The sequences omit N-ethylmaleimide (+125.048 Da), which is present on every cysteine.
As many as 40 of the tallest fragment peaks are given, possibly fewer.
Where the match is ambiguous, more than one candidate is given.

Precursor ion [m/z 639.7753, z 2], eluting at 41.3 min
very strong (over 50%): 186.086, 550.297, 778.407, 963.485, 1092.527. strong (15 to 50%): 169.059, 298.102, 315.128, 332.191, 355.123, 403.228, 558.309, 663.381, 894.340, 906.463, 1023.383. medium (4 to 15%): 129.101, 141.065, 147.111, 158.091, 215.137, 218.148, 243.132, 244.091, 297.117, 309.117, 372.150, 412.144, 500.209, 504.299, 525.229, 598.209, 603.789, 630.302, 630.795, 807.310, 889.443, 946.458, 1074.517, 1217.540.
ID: AAIESSCDMAR
Match confidence: more likely than not
Not ruled out: n/a
Fragment annotation: y6 807.310; y7 894.340; y8 1023.383; y1-17 158.091

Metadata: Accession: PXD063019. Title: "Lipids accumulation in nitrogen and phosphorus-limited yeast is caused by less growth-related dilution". Species in the dataset: Yarrowia lipolytica and Rhodotorula toruloides. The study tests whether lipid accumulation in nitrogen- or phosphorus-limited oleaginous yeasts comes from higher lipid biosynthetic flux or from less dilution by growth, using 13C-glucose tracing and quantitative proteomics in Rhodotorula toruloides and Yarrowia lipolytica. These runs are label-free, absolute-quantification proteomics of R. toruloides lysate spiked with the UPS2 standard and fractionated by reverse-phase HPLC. Recorded for this sample: strain: IFO0880; material: cells; method: label-free data-dependent acquisition, Orbitrap Fusion Lumos. The protease here was trypsin. The fragments were produced by HCD.